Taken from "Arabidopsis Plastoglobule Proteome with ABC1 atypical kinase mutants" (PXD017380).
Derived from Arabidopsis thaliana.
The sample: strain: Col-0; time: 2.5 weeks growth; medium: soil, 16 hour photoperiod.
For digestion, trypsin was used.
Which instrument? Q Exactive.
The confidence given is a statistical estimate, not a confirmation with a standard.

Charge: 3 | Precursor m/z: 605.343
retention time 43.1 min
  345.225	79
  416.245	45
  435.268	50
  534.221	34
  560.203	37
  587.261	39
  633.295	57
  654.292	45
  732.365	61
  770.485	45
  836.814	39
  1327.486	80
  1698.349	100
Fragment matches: 416.25 is y4+, 770.49 is y7+, 534.22 is b5+, 633.30 is b6+, 732.37 is b7+
Top candidate: SAM[+15.9949]DIVVAAGLLQLAPTK (good)
Elemental formula: C80H140N20O25S
Cleavages seen: 5 of 17
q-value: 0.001
Order taken from the database: S1-I5, A8-L11, L12-L14, A15-K18